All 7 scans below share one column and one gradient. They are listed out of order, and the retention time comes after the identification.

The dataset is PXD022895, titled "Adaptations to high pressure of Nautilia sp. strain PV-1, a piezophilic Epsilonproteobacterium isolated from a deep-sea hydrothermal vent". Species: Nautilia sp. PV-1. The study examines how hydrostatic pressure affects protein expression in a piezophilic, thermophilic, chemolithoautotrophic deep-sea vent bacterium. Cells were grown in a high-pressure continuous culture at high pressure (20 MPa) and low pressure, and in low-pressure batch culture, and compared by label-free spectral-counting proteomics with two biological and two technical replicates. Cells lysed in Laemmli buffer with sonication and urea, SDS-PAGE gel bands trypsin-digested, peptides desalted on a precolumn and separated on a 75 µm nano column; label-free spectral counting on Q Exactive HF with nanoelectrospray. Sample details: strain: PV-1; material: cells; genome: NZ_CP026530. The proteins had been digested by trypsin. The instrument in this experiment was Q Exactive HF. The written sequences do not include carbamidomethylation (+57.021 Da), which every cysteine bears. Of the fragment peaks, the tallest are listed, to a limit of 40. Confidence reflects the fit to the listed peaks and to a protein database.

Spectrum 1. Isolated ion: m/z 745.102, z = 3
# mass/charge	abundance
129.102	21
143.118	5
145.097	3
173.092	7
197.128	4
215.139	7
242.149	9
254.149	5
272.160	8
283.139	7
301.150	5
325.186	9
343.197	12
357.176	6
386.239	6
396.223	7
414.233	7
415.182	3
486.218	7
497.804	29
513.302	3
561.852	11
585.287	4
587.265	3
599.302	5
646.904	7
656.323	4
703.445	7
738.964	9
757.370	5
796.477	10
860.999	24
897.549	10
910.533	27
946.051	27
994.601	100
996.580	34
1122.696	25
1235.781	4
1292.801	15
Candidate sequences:
#1 AGITAVEDALGIKPPLNALLTR, probability 0.99
Annotated peaks: y(8) 897.549; y(9) 994.601; y(9) 2+ 497.804; y(10) 1122.696; y(10) 2+ 561.852; y(11) 1235.781; y(12) 1292.801; y(12) 2+ 646.904; y(13) 2+ 703.445; y(14) 2+ 738.964; y(15) 2+ 796.477; y(16) 2+ 860.999; y(17) 2+ 910.533; y(18) 2+ 946.051; y(19) 2+ 996.580; b(3) 242.149; b(4) 343.197; b(5) 414.233; b(6) 513.302; b(8) 757.370; b(4)-H2O 325.186; b(5)-H2O 396.223; a(5) 386.239; internal-TA-CO 145.097; internal-TA 173.092; internal-IT-H2O 197.128; internal-IT 215.139; internal-GIT-H2O 254.149; internal-GIT 272.160; internal-DALG 357.176; internal-AVED 415.182
RT (min): 146.1

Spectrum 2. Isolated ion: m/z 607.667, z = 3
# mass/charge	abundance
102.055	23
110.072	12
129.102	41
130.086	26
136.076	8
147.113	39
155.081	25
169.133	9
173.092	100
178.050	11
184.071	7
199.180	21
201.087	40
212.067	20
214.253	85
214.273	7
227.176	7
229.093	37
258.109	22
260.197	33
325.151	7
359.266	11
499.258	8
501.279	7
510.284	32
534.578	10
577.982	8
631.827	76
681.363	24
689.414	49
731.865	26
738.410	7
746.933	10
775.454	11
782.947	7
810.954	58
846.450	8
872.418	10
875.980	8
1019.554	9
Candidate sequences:
#1 AEGADVRPLHSTLDVLK, probability 0.99
Annotated peaks: y(1) 147.113; y(2) 260.197; y(3) 359.266; y(7) 775.454; y(12) 2+ 689.414; y(13) 2+ 746.933; y(15) 2+ 810.954; b(2) 201.087; b(3) 258.109; b(14) 2+ 731.865; y(1)-H2O 129.102; y(1)-NH3 130.086; y(13)-NH3 2+ 738.410; a(2) 173.092; Imm-E 102.055; Imm-H 110.072
RT (min): 88.3

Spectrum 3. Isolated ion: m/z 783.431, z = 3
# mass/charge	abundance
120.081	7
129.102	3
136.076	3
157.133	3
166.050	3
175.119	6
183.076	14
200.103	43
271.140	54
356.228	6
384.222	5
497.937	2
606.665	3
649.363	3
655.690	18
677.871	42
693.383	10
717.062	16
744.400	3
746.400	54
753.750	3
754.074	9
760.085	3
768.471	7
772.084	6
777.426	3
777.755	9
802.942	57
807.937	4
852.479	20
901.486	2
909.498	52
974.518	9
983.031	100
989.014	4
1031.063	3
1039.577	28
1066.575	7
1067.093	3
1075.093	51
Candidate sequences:
#1 AQAIFNVLHGCVNRPGGVLLGR, probability 0.99
Annotated peaks: y(1) 175.119; y(8) 768.471; y(12) 2+ 649.363; y(13) 2+ 677.871; y(14) 2+ 746.400; y(15) 2+ 802.942; y(16) 2+ 852.479; y(17) 2+ 909.498; y(18) 2+ 983.031; y(19) 2+ 1039.577; y(19) 3+ 693.383; y(20) 2+ 1075.093; y(20) 3+ 717.062; b(2) 200.103; b(3) 271.140; b(4) 384.222; b(7) 744.400; y(18)-NH3 2+ 974.518; y(19)-NH3 2+ 1031.063; y(20)-NH3 2+ 1066.575; b(2)-NH3 183.076; a(4) 356.228; p-H2O 3+ 777.426; p-NH3 3+ 777.755; Imm-F 120.081
RT (min): 126.2

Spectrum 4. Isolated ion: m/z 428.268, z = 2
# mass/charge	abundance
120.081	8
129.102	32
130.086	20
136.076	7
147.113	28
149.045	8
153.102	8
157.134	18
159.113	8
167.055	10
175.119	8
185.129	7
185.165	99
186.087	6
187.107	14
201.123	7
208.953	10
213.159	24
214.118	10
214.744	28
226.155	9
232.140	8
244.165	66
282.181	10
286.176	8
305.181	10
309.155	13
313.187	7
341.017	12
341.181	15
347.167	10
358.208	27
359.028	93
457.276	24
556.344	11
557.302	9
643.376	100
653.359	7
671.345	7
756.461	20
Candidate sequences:
#1 VLSVVNPK, probability 0.99
Annotated peaks: y(1) 147.113; y(2) 244.165; y(3) 358.208; y(4) 457.276; y(5) 556.344; y(6) 643.376; y(7) 756.461; b(2) 213.159; y(1)-H2O 129.102; y(1)-NH3 130.086; y(2)-H2O 226.155; y(3)-NH3 341.181; y(6)-H2O 2+ 313.187; b(3)-H2O 282.181; a(2) 185.165; internal-SV-CO 159.113; internal-SV 187.107; internal-LS 201.123; internal-VN 214.118; internal-SVV 286.176
RT (min): 54.5

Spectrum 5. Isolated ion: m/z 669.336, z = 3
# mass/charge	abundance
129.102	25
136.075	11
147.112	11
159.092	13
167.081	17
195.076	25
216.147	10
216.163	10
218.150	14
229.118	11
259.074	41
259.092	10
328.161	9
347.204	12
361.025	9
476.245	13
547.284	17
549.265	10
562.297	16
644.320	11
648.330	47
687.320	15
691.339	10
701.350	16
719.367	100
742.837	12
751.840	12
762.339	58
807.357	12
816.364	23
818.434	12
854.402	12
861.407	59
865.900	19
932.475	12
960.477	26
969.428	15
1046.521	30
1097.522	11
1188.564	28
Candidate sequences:
#1 ERFDVDVVGGNVATAEATR, probability 0.99
Annotated peaks: y(3) 347.204; y(4) 476.245; y(5) 547.284; y(6) 648.330; y(7) 719.367; y(8) 818.434; y(9) 932.475; y(11) 1046.521; b(6) 762.339; b(7) 861.407; b(8) 960.477; b(11) 1188.564; b(12) 2+ 644.320; y(7)-H2O 701.350; internal-VGGN 328.161
RT (min): 96.5

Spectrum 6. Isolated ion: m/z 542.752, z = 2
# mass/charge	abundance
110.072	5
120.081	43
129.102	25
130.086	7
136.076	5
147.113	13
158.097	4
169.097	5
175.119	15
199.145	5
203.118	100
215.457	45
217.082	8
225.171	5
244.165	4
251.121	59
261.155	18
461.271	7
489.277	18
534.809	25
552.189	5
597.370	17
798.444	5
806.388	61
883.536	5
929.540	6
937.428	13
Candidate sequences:
#1 FMSEESLNK, probability 0.99
Annotated peaks: y(1) 147.113; y(2) 261.155; y(4) 461.271; y(7) 806.388; y(8) 937.428; y(1)-H2O 129.102; y(1)-NH3 130.086; a(2) 251.121; internal-SE 217.082; Imm-F 120.081
RT (min): 52.3

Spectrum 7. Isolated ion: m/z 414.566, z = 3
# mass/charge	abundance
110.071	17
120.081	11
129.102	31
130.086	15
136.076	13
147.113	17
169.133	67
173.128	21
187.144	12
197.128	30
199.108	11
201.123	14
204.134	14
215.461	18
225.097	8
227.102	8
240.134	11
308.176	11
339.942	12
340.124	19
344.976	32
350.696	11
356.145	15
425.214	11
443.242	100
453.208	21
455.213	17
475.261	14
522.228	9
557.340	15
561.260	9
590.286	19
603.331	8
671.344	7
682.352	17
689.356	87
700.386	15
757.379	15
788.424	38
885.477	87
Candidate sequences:
#1 ISGVPVVDRDGK, probability 0.99
Annotated peaks: y(1) 147.113; y(2) 204.134; y(4) 475.261; y(5) 590.286; y(6) 689.356; y(7) 788.424; y(8) 885.477; y(8) 2+ 443.242; b(2) 201.123; y(1)-H2O 129.102; y(1)-NH3 130.086; y(6)-H2O 671.344; b(3)-H2O 240.134; a(2) 173.128; internal-VP-CO 169.133; internal-VP 197.128; internal-PVVDRD 682.352
RT (min): 53.1